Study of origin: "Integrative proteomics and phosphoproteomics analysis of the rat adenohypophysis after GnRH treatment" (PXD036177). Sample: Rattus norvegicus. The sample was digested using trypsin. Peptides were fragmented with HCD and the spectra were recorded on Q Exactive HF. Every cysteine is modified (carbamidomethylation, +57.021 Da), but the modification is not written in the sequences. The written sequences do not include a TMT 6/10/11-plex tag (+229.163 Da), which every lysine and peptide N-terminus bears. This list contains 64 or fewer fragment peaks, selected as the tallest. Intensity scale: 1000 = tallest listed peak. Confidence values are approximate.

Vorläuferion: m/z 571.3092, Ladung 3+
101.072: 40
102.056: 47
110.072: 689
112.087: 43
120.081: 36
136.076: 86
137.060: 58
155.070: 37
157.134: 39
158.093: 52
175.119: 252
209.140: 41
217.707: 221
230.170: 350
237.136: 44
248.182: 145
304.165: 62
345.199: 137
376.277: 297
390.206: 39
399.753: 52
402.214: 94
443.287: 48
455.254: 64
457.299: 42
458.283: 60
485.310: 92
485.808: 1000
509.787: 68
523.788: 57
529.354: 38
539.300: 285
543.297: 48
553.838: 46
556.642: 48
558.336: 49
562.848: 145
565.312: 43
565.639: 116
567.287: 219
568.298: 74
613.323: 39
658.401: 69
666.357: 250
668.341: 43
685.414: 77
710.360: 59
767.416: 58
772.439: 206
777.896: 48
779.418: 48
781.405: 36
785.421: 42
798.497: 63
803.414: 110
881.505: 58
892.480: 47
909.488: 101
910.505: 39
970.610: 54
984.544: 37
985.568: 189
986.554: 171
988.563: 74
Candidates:
#1 SVLENHHVSAAYR	99%
Calculated mass: 1710.9005 Da
Mass error: +3.1 ppm
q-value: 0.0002
Neutral mass: 1710.906 Da
Order taken from the database: S1-L3, S9-Y12
Annotation: 102.056 is immonium E, 110.072 is immonium H, 112.087 is immonium R-NH3, 136.076 is immonium Y, 158.093 is y1-NH3, 175.119 is y1, 230.170 is cleaved tag, 402.214 is y7^2, 455.254 is b6^2, 523.788 is b7^2, 529.354 is b3, 565.312 is p-H2O^3, 565.639 is p-NH3^3, 567.287 is y5, 658.401 is b4, 666.357 is y6, 772.439 is b5, 803.414 is y7, 881.505 is a6, 892.480 is b6-NH3, 909.488 is b6